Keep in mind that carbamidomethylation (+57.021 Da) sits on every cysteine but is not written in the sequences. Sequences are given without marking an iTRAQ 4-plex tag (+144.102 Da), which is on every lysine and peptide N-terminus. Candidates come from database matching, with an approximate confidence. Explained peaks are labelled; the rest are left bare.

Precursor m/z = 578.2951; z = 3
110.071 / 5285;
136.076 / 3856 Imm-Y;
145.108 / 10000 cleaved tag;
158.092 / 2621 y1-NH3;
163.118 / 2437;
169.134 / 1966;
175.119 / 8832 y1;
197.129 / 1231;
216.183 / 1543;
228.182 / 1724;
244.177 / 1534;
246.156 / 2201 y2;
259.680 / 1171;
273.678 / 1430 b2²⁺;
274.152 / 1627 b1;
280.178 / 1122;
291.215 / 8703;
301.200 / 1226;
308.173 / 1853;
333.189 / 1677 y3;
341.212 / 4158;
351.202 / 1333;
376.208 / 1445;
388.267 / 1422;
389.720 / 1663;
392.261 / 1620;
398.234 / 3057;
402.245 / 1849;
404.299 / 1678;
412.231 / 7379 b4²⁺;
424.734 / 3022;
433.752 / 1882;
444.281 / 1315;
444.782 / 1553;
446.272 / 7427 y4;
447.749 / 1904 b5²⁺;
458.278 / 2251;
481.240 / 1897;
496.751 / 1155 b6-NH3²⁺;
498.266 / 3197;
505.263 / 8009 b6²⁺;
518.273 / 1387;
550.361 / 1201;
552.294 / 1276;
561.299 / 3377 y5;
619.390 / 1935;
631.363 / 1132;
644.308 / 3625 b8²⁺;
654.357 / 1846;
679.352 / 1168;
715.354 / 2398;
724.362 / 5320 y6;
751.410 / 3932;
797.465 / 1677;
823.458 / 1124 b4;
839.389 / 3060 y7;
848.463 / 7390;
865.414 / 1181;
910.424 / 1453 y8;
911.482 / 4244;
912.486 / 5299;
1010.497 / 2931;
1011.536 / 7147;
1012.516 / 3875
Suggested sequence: EKYNADYDLSAR, fairly confident / KEYNADYDLSAR, doubtful
Formula: C70[13C]6H117N19[15N]2O25
Monoisotopic mass: 1731.8671 Da
Error: -2.1 ppm
Intensity explained: 40%
Backbone bonds with an ion: 10 of 11
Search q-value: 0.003
Source protein: Metaxin-1 (Mtx1, P47802)
Organism: Mus musculus
Observed mass: 1731.863 Da

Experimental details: The specimen is from Mus musculus. Sample conditions: material: sperm; itraq mix: Cmtm4 knockout and wild type. Enzyme: trypsin. The peptides were measured on Q Exactive.